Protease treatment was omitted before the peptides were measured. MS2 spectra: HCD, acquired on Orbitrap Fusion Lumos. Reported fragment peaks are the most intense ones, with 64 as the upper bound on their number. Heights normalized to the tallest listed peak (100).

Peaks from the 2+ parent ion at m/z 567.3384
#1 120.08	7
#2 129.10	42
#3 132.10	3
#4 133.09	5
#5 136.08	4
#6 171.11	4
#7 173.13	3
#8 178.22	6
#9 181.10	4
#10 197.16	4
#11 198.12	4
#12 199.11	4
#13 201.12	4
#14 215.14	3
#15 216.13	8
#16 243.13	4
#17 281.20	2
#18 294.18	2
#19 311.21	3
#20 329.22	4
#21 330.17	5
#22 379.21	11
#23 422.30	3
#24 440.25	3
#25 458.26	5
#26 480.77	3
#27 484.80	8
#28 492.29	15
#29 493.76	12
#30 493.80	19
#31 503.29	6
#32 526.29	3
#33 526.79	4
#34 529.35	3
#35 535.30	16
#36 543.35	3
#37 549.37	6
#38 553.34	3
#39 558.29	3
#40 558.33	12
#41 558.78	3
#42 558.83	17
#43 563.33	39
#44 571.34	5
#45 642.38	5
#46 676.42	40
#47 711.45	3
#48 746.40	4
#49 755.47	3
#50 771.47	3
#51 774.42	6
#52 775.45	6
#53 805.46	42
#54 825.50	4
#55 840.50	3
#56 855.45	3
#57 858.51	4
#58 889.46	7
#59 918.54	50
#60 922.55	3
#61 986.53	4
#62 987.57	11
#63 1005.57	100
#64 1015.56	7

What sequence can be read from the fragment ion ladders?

Taking the precursor at m/z 567.3384 with its charge of 2+, we get a neutral mass of 1132.662 Da.

y-ion series, C-terminus onward, starting at 19.018 (water plus a proton):
y(n) 379.21: +360.19 = a gap, not read here
y(n) 492.29: +113.08 = L/I
y(n) 563.33: +71.04 = A
y(n) 676.42: +113.09 = L/I
y(n) 805.46: +129.04 = E
y(n) 918.54: +113.08 = L/I
y(n) 1005.57: +87.03 = S
Last y ion to MH+: 128.10 = K

From the N-terminus, the b series, with one proton (1.007) as its origin:
b2 216.13: +215.12 = maybe K + S; order not shown
b3 329.22: +113.09 = L/I
b4 458.26: +129.04 = E
b5 571.34: +113.08 = L/I
b6 642.38: +71.04 = A
b7 755.47: +113.09 = L/I
Step from the last b ion to MH+ less water: 360.19 = a gap, not read here

Reading, N- to C-terminus: KSLELAL[360.19 Da] (unresolved stretches are given as masses). L stands for leucine or isoleucine, which have the same mass.

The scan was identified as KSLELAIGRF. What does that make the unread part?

Gap 360.19 -> GRF (360.191)
Whole peptide: calculated 1132.660 Da, measured 1132.662.

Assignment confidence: 99%
Peaks accounted for: immonium F at 120.08 | IG internal at 171.11 | SL-CO internal at 173.13 | b2-H2O at 198.12 | b2-NH3 at 199.11 | SL internal at 201.12 | LE-CO internal at 215.14 | b2 at 216.13 | LE internal at 243.13 | b3-H2O at 311.21 | b3 at 329.22 | SLE internal at 330.17 | y3 at 379.21 | b4-H2O at 440.25 | b4 at 458.26 | b9 2+ at 484.80 | y4 at 492.29 | y9 2+ at 503.29 | a5 at 543.35 | b5-H2O at 553.34 | precursor-H2O 2+ at 558.33 | precursor-NH3 2+ at 558.83 | y5 at 563.33 | b5 at 571.34 | b6 at 642.38 | y6 at 676.42 | b7 at 755.47 | y7 at 805.46 | y8 at 918.54 | y9-H2O at 987.57 | y9 at 1005.57